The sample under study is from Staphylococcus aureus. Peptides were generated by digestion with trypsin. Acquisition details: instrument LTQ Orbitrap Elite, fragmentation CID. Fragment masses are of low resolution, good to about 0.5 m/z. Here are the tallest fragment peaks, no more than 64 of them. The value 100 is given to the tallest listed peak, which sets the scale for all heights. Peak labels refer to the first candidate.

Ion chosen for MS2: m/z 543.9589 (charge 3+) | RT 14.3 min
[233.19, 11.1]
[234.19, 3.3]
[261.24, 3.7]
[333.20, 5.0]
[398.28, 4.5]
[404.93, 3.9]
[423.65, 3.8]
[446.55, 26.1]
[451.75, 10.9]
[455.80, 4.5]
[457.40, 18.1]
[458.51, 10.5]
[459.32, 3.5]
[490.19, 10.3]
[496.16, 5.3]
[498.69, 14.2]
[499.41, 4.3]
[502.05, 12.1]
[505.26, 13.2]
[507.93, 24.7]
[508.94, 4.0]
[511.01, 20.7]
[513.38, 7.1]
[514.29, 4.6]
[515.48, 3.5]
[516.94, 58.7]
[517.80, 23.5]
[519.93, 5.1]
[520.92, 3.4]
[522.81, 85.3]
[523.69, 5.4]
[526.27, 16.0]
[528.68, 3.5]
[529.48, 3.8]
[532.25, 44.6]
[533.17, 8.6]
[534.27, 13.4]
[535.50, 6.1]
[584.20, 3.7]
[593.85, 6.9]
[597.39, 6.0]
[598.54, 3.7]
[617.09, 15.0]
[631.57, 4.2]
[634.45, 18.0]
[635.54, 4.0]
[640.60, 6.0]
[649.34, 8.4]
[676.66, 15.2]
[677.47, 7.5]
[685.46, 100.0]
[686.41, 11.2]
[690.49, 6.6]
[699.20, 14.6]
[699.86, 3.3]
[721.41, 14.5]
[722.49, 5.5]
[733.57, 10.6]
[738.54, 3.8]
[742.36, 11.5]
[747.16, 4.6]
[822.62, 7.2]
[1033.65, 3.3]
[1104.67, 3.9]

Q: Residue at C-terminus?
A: Lysine, K.

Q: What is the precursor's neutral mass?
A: 1628.855 Da, which is the difference m/z − 1.00728 multiplied by 3.

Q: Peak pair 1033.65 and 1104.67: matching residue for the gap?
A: The gap is 71.02, which matches alanine (A), residue mass 71.04.

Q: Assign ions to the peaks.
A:
y3+ +VSK: 333.20
y6+ +STI: 634.45
y7+ +S: 721.41
y8+ +T: 822.62
y10+ +PN: 1033.65
y10++: 516.94
y11+ +A: 1104.67
y12++ +K: 617.09
y13++ +H: 685.46
y13+++: 457.40
b2+ +M[Oxidation]I: 261.24
b3+ +H: 398.28
b4+ +K: 526.27
b5+ +A: 597.39
b7++ +PN: 404.93
b9++ +TS: 498.69
b12++ +STI: 649.34
b13++ +V: 699.20
a2+: 233.19
b8-H2O++ or y4+: 446.55
b14++ or y14++: 742.36
y6+ isotope: 635.54
y7+ isotope: 722.49

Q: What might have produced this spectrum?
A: M[Oxidation]IHKAPNTSSTIVSK
P(correct): 99%
Next best: nothing close

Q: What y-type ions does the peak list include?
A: y3, y6, y7, y8, y10, y11, y12 and y13.